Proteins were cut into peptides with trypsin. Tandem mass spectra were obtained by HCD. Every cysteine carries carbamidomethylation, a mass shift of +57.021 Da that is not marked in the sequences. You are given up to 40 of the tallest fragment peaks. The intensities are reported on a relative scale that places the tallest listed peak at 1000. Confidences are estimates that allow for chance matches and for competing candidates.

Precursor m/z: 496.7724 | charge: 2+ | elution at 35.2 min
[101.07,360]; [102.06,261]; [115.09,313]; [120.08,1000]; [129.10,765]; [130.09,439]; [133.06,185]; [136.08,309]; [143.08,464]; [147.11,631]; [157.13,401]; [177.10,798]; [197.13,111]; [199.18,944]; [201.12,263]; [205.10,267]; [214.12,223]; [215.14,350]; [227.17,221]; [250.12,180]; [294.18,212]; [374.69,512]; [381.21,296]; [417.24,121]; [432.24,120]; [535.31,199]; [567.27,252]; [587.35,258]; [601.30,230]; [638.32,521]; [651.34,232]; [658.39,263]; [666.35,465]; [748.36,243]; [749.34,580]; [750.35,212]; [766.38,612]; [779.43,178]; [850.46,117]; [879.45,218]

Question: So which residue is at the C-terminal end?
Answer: Lysine, K.

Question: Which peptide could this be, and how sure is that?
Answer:
- LLQAADSFK, probability 99%

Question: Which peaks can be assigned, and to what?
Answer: 120.08 -> imm. F, 199.18 -> a2, 129.10 -> y1-H2O, 147.11 -> y1, 766.38 -> y7, 749.34 -> y7-NH3, 638.32 -> y6, 374.69 -> y7-H2O++, 143.08 -> internal AA, 130.09 -> y1-NH3, 101.07 -> imm. Q, 115.09 -> internal AA-CO, 381.21 -> y3, 567.27 -> y5, 748.36 -> y7-H2O, 227.17 -> b2, 879.45 -> y8, 294.18 -> y2

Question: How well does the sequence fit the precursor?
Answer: Expected m/z 496.7742; deviation -3.6 ppm.

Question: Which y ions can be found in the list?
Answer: y1, y2, y3, y5, y6, y7 and y8.

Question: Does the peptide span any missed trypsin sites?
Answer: No, none.